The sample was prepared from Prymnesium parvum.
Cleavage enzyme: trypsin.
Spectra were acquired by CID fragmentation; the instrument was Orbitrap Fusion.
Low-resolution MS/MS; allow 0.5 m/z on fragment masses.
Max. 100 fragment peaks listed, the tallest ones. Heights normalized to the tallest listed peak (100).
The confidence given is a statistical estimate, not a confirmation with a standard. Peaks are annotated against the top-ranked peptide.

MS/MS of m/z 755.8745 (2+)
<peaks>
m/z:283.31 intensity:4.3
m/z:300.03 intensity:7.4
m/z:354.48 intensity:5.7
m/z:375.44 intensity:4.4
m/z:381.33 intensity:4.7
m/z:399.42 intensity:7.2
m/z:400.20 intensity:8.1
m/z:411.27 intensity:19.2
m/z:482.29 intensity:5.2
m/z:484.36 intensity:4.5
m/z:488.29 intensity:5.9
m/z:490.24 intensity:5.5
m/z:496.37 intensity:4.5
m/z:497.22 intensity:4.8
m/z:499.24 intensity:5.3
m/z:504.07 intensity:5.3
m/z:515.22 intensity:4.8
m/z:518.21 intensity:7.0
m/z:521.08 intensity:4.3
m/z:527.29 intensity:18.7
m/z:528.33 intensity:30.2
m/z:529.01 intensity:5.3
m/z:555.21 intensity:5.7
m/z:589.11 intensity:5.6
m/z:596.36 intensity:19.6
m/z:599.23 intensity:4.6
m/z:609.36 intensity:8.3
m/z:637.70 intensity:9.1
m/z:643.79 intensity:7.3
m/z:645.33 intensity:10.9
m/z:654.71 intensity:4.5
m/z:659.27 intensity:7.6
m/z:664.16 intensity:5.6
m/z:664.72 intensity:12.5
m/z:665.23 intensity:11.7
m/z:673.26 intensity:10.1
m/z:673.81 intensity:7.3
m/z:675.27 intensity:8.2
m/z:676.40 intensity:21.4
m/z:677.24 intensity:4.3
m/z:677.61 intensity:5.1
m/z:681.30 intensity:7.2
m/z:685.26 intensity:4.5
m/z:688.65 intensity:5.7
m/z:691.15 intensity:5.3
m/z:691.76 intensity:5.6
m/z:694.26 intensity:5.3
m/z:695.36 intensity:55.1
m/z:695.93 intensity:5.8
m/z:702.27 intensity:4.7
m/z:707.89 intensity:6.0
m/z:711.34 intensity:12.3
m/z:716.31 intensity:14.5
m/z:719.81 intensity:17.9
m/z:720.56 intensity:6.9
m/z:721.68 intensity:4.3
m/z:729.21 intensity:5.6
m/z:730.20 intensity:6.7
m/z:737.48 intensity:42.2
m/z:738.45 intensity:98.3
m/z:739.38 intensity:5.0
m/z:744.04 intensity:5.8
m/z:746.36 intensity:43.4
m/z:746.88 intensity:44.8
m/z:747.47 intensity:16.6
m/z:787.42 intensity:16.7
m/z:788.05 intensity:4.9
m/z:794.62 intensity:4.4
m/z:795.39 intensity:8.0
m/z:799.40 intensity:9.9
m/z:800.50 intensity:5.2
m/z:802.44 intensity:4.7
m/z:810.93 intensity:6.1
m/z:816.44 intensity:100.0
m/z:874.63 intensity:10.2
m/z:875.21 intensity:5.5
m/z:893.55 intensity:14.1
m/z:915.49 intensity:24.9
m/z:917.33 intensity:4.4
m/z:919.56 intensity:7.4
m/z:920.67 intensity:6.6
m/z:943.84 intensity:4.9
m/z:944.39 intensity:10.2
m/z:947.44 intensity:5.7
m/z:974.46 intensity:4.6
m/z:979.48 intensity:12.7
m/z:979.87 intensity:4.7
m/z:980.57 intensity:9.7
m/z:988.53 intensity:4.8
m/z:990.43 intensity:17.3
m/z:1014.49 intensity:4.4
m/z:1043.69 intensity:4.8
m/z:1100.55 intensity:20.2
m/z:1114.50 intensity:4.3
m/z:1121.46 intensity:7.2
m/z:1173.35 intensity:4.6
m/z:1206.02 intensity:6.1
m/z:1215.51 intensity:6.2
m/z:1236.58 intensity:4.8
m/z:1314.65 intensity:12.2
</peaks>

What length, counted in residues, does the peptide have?
14 residues in total.

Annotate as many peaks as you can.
{"y7": 816.44, "y8 +V": 915.49, "y10 +GQ": 1100.55, "y11 +D": 1215.51, "y12 +V": 1314.65, "b4": 411.27, "b6 +GQ": 596.36, "b7 +V": 695.36, "y7-NH3": 799.40, "p-H2O²⁺": 746.88, "y7-NH3+i": 800.50}

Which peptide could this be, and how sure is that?
PVVDGQVPNTEEAR - 0.99

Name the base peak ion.
Ion: y7. m/z: 816.44. Corresponds to the last 7 residues (PNTEEAR), charge 1+.

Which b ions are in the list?
b4, b6 and b7.